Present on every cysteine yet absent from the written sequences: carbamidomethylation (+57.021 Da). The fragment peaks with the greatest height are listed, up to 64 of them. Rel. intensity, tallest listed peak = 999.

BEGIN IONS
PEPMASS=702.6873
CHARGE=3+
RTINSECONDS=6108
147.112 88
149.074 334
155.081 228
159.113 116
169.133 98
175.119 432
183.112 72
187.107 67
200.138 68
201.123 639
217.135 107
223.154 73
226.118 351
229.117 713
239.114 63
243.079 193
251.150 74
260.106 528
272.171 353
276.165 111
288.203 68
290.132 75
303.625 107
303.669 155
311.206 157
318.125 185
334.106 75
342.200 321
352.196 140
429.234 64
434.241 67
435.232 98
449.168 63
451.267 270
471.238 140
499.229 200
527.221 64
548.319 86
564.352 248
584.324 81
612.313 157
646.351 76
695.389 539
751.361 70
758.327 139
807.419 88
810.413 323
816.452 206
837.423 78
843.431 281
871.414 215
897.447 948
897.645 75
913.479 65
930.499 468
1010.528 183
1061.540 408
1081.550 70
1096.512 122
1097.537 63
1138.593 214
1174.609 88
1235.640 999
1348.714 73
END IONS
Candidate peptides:
#1 MQIM(ox)THLPGAISDMIYIR	0.99
Modifications: oxidation on M4; Precursor error: -3.4 ppm; Intensity explained: 57%; Backbone bonds with an ion: 13 of 17; Precursor neutral mass: 2105.040 Da; Residues whose order the peaks leave open: M1-Q2, I3-H6
Assigned peaks: y11 (1235.64); y7 (897.45); int. IS (201.12); y5 (695.39); b2 (260.11); y1 (175.12); int. PGA (226.12); y6 (810.41); y3 (451.27); y4 (564.35); int. PG (155.08); b7 (871.41); y10 (1138.59); int. IM(ox)TH (499.23); b2-NH3 (243.08); y8 (1010.53); int. THL (352.20); b6 (758.33); b10 (1096.51); b7-CH4SO (807.42); int. SDM (334.11); int. HL (251.15); y12 (1348.71); int. HL-CO (223.15); int. IS-H2O (183.11); y9 (1081.55); y2 (288.20); y3-NH3 (434.24); int. TH (239.11)
Another precursor seems to contribute: DLLMNLGQEITR/2 at m/z 701.87, with b2 (229.12); y2 (276.17); b3 (342.20); y5 (646.35); y7 (816.45); y8 (930.50); y9 (1061.54)

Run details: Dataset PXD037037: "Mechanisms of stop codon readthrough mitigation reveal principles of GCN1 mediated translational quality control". Species in the dataset: Caenorhabditis elegans and Homo sapiens. The protease here was trypsin. Fragment spectra were generated by HCD and measured on Q Exactive HF.